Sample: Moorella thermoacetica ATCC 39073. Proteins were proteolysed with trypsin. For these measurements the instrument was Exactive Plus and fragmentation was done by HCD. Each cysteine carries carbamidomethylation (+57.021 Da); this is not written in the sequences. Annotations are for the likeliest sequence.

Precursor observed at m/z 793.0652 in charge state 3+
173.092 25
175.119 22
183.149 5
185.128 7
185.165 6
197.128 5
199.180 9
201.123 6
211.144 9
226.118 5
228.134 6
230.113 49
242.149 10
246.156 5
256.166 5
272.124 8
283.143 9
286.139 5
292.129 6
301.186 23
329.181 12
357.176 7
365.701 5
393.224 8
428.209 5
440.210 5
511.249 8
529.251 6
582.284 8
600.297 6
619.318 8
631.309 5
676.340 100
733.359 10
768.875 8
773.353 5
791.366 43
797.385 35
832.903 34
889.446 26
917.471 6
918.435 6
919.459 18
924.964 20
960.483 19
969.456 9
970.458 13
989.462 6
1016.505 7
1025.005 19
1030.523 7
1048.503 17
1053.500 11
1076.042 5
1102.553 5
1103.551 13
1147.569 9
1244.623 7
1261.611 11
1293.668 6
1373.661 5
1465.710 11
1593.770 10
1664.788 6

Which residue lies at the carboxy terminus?
Arginine [R].

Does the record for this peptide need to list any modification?
None.

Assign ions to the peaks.
175.119 = y1 +R; 246.156 = y2 +A; 393.224 = y3 +F; 619.318 = y5 +PE; 676.340 = y6 +G; 791.366 = y7 +D; 919.459 = y8 +K; 1048.503 = y9 +E; 1147.569 = y10 +V; 1261.611 = y11 +N; 631.309 = y11++; 1465.710 = y13 +GF; 733.359 = y13++; 768.875 = y14++ +A; 1593.770 = y15 +G; 797.385 = y15++; 1664.788 = y16 +A; 832.903 = y16++; 889.446 = y17++ +L; 924.964 = y18++ +A; 960.483 = y19++ +A; 1025.005 = y20++ +E; 173.092 = b2 +TA; 230.113 = b3 +G; 329.181 = b4 +V; 600.297 = b7 +EAA; 773.353 = y7-H2O; 440.210 = b5-H2O; 511.249 = b6-H2O; 582.284 = b7-H2O; 301.186 = a4; 185.128 = int(AL); 228.134 = int(AGV); 242.149 = int(LAG); 256.166 = int(AAL); 272.124 = int(EAA); 286.139 = int(GVE); 357.176 = int(AGVE)

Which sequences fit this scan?
TAGVEAALAGAGFNVEKDGPEFAR (99%)